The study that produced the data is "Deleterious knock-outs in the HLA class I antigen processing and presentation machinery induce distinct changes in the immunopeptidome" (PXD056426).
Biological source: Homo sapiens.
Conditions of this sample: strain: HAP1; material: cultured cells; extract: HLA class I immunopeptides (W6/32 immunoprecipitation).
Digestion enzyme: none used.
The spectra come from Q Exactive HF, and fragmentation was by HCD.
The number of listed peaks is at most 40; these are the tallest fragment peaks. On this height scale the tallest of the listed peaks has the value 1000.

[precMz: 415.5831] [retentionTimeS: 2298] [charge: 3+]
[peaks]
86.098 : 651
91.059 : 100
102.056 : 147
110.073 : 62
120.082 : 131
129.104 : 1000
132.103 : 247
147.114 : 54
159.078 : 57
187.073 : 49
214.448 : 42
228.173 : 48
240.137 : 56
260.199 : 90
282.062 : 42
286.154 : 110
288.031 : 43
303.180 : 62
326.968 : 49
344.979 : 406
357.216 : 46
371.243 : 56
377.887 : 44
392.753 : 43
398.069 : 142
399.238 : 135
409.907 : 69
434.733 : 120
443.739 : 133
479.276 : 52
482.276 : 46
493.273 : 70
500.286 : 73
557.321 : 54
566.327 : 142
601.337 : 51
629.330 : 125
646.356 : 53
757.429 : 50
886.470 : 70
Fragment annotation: 132.103 y1; 260.199 y2; 286.154 b2; 399.238 b3; 500.286 b4; 629.330 b5; 757.429 b6; 886.470 b7; 443.739 b7++; 493.273 b8++; 557.321 b9++; 482.276 b4-H2O; 434.733 b7-H2O++; 371.243 a3; 601.337 a5; 409.907 prec-NH3+++; 228.173 int VK; 357.216 int KEV; 86.098 imm. L/I; 102.056 imm. E
ID: REITEKEVKL (firm)
Modified residues: none
Chemical formula: C54H97N15O18
Monoisotopic mass: 1243.7136 Da
Precursor mass error: +11.1 ppm
Intensity explained: 48%
Cleavages seen: 8 of 9
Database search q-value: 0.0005
Protein match: Calmodulin-regulated spectrin-associated protein 1 (CAMSAP1, Q5T5Y3)
Location: 201-210
Taxon: Homo sapiens
Order not shown by the fragments: R1-E2